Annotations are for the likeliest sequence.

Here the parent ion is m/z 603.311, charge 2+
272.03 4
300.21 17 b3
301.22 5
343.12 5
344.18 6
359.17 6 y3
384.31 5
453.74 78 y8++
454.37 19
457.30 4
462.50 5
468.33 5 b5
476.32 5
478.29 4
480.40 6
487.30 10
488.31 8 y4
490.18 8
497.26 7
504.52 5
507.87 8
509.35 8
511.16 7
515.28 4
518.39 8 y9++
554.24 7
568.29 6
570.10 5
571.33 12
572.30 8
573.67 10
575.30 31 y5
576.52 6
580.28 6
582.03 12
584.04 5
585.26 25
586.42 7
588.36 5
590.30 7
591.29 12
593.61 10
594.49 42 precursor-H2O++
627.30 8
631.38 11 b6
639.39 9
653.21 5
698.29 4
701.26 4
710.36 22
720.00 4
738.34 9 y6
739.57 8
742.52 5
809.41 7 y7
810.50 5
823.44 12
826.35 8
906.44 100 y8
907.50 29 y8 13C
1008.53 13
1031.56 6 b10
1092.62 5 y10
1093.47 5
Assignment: IGEPAYSEAIR
Estimated confidence: secure, 99%
Molecular formula: C53H84N14O18 | Calculated mass: 1204.6088 Da | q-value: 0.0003 | Protein: Uncharacterized protein (KP509_13G012800, A0A8T2TGU7) | Position in protein: 53-63 | Taxon: Ceratopteris richardii

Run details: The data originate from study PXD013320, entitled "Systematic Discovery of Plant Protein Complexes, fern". The specimen is from Ceratopteris richardii. Conditions of this sample: run type: fraction series; material: frond extract; extract: native extract, size exclusion chromatography. Protein cleavage by trypsin. Source instrument: Orbitrap Fusion. Fragment masses are of low resolution, good to about 0.5 m/z.